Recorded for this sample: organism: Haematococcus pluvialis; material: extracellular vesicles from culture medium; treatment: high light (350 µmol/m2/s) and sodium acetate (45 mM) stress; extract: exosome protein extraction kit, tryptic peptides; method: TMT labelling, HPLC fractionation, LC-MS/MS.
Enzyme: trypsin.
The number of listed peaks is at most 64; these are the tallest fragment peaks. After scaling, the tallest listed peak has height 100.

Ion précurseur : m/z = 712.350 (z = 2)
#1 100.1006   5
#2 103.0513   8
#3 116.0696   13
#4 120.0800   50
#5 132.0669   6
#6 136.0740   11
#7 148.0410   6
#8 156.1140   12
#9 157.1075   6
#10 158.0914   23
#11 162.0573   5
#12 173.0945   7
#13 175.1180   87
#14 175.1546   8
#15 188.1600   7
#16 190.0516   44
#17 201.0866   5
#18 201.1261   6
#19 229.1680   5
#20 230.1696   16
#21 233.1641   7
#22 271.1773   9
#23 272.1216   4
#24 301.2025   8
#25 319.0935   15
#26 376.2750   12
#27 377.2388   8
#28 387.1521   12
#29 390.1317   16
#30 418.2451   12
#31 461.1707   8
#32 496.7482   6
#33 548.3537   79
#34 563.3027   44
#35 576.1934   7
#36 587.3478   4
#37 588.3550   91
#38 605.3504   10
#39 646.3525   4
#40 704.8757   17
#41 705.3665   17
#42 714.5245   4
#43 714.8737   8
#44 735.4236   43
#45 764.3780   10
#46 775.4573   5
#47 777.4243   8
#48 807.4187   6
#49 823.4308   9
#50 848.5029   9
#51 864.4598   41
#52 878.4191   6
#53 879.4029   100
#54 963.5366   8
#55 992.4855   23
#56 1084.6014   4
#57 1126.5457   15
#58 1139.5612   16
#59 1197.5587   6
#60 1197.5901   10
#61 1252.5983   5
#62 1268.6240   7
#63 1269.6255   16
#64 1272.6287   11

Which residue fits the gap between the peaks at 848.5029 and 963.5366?
Observed 115.0337, residue mass 115.0269, matched to aspartate (D).

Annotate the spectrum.
120.0800: F immonium, 162.0573: a1, 190.0516: b1, 230.1696: intact tag, 272.1216: EAA internal, 319.0935: b2, 376.2750: y1, 387.1521: EAAD internal, 390.1317: b3, 461.1707: b4, 576.1934: b5, 588.3550: y3, 735.4236: y4, 848.5029: y5, 963.5366: y6

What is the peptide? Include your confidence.
* [+42.0106]-M[+15.9949]EAADLFPDK[+229.1629] - 99%